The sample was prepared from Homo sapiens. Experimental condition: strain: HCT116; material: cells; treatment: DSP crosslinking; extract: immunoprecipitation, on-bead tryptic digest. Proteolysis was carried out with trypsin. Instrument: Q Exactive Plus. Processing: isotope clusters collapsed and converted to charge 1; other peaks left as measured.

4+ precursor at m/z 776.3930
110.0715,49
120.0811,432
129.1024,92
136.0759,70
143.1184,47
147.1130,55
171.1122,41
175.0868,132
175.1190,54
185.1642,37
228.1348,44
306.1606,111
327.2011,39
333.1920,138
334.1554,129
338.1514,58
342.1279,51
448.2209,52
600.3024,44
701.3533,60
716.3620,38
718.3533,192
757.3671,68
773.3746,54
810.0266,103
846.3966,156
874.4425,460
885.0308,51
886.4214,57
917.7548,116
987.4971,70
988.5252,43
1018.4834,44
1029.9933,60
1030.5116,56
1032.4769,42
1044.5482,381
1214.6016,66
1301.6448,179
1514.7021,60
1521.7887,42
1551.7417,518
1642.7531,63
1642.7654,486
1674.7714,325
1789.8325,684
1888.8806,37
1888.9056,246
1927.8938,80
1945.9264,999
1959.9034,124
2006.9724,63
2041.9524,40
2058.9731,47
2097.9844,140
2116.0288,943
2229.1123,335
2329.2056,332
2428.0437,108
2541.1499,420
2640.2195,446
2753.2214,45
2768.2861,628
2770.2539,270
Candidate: GREGSLTGTKDQAPDEFVGLGLVGGNVDWK 0.99
Modifications: none; Formula: C135H212N38O46; Explained intensity: 53%; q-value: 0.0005; Taxon: Homo sapiens; Neutral mass: 3101.543 Da; Order taken from the database: G1-T7, G8-A13, P14-D15, V23-G24, G25-V27
Matched peaks:
110.0715,49 "?"
120.0811,432 "F immonium"
129.1024,92 "y1-H2O"
136.0759,70 "?"
143.1184,47 "int(GL-CO)"
147.1130,55 "y1"
171.1122,41 "int(GL)"
175.0868,132 "?"
175.1190,54 "?"
185.1642,37 "?"
228.1348,44 "int(GLG)"
306.1606,111 "?"
327.2011,39 "int(VGLG)"
333.1920,138 "y2"
334.1554,129 "?"
338.1514,58 "?"
342.1279,51 "int(PDE)"
448.2209,52 "y3"
600.3024,44 "?"
701.3533,60 "b7"
716.3620,38 "?"
718.3533,192 "y6"
757.3671,68 "b15++"
773.3746,54 "?"
810.0266,103 "?"
846.3966,156 "?"
874.4425,460 "y8"
885.0308,51 "?"
886.4214,57 "b17-H2O++"
917.7548,116 "?"
987.4971,70 "?"
988.5252,43 "?"
1018.4834,44 "?"
1029.9933,60 "?"
1030.5116,56 "?"
1032.4769,42 "?"
1044.5482,381 "y10"
1214.6016,66 "?"
1301.6448,179 "b13"
1514.7021,60 "?"
1521.7887,42 "?"
1551.7417,518 "?"
1642.7531,63 "?"
1642.7654,486 "b16"
1674.7714,325 "?"
1789.8325,684 "b17"
1888.8806,37 "?"
1888.9056,246 "b18"
1927.8938,80 "?"
1945.9264,999 "b19"
1959.9034,124 "?"
2006.9724,63 "?"
2041.9524,40 "?"
2058.9731,47 "?"
2097.9844,140 "?"
2116.0288,943 "b21"
2229.1123,335 "b22"
2329.2056,332 "?"
2428.0437,108 "?"
2541.1499,420 "?"
2640.2195,446 "?"
2753.2214,45 "?"
2768.2861,628 "?"
2770.2539,270 "?"